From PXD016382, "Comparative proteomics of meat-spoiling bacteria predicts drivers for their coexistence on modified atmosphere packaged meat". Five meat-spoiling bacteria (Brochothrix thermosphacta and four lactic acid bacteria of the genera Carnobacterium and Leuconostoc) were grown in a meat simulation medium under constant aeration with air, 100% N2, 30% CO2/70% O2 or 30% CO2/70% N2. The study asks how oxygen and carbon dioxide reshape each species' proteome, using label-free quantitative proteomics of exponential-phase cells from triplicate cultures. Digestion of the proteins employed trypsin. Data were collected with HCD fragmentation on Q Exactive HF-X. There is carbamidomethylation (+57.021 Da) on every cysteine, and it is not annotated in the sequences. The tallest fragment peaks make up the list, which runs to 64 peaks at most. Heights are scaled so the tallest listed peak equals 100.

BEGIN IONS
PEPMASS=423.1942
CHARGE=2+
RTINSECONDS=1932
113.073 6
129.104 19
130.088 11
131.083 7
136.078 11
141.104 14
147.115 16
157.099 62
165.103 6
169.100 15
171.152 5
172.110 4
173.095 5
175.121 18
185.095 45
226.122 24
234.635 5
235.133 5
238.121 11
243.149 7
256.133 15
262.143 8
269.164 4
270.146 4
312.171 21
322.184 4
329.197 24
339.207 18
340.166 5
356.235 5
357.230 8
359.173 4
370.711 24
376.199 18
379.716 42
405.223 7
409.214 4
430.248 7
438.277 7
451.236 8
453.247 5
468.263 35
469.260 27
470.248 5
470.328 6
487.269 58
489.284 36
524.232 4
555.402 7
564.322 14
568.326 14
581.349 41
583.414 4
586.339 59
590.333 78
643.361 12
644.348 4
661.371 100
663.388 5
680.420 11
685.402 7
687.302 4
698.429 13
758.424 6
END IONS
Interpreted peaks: 147.115 (y1) | 262.143 (y2) | 409.214 (y3) | 524.232 (y4) | 687.302 (y5) | 129.104 (y1-H2O) | 130.088 (y1-NH3) | 131.083 (a2) | 136.078 (Imm-Y)
Candidate peptides:
1. GTYDFDK: 90%
PTMs: none | Explained intensity: 8% | Cleavages seen: 5 of 6 | Observed mass: 844.374 Da | Order taken from the database: G1-T2
Further peaks fit a co-eluting peptide: KNPQIVVGTPGR [z=3] - 175.121 (y1) | 243.149 (b2) | 329.197 (y3) | 430.248 (y4) | 468.263 (b4) | 487.269 (y5) | 581.349 (b5) | 586.339 (y6) | 680.420 (b6)